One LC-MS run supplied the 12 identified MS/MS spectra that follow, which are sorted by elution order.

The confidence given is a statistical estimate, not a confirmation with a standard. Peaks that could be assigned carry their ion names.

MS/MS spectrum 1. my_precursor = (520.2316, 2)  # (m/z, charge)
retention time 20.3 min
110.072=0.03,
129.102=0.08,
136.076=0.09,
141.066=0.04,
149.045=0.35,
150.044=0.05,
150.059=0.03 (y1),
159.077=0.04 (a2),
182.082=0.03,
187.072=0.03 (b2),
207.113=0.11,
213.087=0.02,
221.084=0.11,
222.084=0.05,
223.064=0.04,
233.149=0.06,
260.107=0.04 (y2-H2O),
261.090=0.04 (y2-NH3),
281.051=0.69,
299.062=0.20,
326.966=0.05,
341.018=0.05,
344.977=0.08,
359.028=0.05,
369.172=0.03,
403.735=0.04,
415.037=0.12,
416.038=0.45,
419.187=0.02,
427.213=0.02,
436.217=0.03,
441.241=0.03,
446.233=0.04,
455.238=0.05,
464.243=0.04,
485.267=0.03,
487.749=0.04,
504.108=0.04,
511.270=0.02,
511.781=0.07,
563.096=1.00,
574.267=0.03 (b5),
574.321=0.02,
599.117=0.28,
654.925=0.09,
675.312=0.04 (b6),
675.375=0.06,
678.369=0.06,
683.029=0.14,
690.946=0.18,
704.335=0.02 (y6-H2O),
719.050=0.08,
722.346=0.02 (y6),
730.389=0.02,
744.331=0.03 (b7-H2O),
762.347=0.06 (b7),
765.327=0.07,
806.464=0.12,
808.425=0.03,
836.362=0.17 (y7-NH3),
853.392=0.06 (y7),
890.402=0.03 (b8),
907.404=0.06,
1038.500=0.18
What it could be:
1. GEMKQTSQM	fairly confident

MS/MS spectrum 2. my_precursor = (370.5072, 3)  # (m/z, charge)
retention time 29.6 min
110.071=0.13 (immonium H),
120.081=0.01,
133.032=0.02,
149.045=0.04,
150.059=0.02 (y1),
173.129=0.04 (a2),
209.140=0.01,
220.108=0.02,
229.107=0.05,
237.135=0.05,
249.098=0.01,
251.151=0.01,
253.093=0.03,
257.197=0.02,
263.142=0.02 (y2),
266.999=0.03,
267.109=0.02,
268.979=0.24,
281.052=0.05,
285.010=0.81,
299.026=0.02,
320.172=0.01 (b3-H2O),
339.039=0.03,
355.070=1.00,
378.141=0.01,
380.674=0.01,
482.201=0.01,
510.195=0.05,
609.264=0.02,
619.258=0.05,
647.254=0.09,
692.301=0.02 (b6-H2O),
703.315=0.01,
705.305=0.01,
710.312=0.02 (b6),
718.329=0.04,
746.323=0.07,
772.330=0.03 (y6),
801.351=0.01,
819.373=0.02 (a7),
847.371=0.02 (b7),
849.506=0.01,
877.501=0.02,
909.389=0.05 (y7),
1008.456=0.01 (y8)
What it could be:
1. TVHDQEHIM	fairly confident

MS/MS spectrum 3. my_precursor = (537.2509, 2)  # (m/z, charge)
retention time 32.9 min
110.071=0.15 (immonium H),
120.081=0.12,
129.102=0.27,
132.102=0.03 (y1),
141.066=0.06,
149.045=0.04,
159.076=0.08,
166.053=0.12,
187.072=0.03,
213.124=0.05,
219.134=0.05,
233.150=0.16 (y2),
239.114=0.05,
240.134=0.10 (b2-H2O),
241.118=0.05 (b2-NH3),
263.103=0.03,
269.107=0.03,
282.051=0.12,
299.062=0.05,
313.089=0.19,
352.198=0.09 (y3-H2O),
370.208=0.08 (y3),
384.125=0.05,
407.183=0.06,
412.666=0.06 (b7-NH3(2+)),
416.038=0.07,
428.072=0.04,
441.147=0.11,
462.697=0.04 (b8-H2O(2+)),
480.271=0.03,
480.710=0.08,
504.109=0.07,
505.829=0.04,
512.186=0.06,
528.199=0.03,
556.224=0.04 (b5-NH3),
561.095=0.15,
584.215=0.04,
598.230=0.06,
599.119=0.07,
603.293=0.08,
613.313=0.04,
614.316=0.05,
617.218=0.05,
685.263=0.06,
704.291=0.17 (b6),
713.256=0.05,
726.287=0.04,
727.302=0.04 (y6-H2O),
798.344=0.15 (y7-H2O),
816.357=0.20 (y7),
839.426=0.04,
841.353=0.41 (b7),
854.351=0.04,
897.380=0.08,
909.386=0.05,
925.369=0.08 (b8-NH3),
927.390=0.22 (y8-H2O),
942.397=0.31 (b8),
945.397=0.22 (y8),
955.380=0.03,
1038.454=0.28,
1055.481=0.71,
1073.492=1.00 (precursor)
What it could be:
1. KEADEMHTL	confident

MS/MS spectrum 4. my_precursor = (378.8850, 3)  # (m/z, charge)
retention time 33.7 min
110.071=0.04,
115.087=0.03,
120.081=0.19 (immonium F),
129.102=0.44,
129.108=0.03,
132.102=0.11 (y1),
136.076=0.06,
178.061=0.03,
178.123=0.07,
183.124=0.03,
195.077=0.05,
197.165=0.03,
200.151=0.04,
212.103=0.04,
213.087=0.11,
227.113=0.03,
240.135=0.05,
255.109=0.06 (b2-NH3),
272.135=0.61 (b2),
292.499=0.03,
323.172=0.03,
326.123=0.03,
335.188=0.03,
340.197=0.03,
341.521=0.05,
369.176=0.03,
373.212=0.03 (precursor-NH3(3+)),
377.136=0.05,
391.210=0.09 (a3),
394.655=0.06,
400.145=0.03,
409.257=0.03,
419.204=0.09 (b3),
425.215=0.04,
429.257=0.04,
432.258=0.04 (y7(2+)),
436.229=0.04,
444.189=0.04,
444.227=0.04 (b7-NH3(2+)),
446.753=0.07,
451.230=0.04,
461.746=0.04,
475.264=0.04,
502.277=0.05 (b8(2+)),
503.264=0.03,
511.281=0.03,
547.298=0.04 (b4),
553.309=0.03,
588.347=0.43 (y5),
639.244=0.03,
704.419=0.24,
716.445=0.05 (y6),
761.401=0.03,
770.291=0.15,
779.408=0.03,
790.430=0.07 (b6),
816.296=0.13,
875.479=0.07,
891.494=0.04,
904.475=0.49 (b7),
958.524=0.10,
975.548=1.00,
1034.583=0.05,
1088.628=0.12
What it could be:
1. RDFKSRNVL	confident

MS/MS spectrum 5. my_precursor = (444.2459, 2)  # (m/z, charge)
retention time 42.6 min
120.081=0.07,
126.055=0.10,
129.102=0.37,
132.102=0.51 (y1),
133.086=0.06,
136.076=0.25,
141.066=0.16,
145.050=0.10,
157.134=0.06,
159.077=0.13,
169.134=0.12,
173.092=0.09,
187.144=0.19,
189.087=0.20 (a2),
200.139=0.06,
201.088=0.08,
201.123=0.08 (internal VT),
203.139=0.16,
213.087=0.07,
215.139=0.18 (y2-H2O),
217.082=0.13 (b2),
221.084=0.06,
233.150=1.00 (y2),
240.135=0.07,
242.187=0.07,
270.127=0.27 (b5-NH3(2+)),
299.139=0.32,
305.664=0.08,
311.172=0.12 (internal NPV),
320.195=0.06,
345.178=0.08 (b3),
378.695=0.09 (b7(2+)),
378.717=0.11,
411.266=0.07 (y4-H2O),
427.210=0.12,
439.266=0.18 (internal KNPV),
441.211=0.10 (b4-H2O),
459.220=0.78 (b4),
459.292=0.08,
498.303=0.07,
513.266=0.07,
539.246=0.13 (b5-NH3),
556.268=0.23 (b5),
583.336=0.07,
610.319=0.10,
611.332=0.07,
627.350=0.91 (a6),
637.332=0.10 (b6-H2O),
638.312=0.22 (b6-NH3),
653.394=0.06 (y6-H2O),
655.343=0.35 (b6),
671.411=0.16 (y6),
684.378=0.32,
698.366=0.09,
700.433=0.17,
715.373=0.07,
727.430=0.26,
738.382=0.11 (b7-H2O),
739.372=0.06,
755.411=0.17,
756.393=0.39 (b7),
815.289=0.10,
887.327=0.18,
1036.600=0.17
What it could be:
1. SEKNPVTL	confident

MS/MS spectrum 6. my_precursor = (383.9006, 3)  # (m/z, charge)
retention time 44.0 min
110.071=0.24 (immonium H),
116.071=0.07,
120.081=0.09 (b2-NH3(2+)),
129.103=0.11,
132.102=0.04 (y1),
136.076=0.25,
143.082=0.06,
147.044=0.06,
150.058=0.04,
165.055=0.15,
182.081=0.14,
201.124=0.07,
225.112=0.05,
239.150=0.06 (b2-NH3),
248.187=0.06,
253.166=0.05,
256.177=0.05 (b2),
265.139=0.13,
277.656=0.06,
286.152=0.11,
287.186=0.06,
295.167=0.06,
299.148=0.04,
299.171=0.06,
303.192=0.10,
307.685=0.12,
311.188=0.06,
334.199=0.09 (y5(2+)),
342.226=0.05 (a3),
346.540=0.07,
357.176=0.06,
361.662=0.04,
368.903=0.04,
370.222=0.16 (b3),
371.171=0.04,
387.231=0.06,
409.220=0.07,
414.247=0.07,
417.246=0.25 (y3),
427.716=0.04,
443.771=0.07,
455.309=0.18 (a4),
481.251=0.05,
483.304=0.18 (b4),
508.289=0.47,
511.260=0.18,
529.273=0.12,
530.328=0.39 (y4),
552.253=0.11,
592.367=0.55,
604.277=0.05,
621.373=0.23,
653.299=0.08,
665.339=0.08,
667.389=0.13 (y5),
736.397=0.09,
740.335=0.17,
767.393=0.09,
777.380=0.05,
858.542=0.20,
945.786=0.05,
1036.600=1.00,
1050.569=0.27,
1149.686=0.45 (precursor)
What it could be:
1. VRNLHIREL	confident

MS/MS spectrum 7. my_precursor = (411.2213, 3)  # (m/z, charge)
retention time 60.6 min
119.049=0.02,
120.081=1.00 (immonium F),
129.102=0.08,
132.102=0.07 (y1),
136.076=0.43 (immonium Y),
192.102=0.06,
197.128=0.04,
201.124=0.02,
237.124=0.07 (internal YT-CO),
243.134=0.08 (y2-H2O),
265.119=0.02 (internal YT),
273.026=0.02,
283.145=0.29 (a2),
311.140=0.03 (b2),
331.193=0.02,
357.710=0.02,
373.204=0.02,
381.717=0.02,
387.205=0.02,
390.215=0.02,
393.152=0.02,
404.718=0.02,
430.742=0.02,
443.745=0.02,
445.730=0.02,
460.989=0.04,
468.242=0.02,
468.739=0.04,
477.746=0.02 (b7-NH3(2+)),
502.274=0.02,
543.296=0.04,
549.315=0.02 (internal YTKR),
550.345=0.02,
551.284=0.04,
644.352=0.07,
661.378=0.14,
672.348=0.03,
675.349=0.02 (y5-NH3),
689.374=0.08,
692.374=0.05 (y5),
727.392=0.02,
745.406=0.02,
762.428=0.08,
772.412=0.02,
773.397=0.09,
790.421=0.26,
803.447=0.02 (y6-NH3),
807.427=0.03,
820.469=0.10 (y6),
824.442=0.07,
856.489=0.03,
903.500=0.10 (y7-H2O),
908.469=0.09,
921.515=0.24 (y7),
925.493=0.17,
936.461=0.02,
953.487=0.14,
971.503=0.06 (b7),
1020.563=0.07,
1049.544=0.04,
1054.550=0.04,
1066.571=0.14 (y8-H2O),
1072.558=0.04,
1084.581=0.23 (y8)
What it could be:
1. FYTKRFQEL	confident

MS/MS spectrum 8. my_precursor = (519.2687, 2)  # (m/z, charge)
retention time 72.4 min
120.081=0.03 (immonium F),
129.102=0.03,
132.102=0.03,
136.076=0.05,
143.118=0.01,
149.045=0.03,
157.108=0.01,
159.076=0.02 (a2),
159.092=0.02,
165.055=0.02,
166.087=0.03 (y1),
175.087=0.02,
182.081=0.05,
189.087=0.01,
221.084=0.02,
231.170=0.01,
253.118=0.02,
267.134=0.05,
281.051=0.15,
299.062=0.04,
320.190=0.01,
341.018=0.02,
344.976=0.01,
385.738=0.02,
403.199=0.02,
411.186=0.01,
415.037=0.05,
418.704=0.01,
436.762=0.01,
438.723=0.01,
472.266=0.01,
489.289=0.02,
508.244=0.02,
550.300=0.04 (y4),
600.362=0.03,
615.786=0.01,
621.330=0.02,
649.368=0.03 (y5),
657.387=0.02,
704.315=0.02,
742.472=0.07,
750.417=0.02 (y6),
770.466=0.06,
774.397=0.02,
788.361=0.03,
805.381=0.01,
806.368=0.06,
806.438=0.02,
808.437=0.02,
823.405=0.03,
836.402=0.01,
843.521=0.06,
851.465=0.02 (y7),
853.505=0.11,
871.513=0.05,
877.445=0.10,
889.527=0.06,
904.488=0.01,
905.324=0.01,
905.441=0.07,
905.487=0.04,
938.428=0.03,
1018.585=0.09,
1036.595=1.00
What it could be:
1. GETTVLDRF	fairly confident

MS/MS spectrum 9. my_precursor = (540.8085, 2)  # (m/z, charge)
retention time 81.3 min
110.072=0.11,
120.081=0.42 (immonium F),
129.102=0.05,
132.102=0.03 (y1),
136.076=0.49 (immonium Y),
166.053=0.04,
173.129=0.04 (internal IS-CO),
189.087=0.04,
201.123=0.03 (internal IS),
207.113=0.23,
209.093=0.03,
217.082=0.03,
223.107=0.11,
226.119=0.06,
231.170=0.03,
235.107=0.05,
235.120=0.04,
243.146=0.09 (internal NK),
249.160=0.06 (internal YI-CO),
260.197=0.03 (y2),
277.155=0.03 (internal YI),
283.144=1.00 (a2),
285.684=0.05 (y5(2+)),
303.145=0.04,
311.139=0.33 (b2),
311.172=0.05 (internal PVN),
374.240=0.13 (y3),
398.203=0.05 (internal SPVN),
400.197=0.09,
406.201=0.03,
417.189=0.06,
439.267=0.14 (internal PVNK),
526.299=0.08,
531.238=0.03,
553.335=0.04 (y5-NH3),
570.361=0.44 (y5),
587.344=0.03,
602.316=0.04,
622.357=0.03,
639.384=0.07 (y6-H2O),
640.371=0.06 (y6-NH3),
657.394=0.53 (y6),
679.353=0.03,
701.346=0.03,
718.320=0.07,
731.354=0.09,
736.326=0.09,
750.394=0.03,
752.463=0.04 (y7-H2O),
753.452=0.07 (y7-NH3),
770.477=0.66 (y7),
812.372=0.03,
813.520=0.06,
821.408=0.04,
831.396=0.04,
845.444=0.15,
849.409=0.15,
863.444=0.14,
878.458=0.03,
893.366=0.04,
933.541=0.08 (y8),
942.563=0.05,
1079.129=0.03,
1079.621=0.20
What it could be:
1. FYISPVNKL	confident

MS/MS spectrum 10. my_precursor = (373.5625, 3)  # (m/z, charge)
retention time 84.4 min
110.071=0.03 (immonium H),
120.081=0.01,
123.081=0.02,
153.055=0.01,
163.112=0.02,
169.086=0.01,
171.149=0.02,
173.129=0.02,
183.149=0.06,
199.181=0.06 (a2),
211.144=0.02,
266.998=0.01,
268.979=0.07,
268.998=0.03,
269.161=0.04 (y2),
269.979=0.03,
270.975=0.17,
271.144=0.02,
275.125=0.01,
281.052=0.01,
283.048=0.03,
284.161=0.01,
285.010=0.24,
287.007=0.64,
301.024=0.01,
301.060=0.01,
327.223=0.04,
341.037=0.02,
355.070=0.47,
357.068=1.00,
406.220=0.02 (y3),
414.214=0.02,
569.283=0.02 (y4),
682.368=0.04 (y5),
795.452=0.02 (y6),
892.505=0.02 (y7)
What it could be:
1. LLPLIYHHL	fairly confident

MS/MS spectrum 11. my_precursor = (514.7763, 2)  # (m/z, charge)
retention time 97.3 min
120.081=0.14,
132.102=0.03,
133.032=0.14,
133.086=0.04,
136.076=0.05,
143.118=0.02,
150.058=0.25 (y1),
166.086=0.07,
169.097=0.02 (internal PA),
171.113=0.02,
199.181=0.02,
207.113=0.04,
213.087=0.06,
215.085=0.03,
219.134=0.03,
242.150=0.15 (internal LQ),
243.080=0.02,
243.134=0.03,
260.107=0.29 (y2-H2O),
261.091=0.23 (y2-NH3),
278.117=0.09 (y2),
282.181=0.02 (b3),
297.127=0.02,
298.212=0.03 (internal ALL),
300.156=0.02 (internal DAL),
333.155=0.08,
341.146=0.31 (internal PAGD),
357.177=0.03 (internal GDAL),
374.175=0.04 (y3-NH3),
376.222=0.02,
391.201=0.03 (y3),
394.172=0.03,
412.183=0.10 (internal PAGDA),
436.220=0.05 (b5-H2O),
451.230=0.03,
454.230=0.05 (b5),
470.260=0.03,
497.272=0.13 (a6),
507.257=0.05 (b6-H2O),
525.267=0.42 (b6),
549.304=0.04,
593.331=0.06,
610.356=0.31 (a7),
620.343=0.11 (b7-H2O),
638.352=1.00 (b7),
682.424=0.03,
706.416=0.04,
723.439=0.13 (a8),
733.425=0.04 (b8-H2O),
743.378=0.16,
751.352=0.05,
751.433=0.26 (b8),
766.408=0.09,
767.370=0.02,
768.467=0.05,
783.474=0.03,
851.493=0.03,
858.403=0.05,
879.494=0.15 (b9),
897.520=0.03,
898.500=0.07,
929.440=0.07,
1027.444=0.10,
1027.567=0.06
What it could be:
1. LPAGDALLQM	confident

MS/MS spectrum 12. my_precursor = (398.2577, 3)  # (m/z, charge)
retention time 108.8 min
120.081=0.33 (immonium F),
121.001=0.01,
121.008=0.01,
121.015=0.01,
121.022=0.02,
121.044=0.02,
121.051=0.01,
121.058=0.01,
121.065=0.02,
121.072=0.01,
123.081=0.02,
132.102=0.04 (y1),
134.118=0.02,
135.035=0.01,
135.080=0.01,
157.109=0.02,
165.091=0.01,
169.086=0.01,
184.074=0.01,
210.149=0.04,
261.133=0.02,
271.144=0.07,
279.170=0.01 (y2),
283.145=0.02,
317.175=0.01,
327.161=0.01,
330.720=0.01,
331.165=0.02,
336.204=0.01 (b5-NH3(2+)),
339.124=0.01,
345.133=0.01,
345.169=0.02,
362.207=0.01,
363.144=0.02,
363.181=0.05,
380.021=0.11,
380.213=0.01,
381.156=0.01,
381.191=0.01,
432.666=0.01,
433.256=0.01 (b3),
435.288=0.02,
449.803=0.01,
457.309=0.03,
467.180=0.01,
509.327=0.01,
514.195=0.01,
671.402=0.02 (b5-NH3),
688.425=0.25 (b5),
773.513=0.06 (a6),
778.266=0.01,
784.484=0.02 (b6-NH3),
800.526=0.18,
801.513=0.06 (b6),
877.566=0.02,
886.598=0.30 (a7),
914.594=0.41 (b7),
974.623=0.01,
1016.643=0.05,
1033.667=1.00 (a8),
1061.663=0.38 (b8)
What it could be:
1. RYIVRILFI	confident

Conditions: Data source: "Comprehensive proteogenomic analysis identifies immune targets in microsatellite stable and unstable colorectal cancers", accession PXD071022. Species: Homo sapiens. Sample conditions: material: primary tumor tissue (large intestine); clinical group: colorectal adenocarcinoma; extract: HLA class I peptides (W6/32 immunoprecipitation). Protease: none. Spectra from Orbitrap Ascend.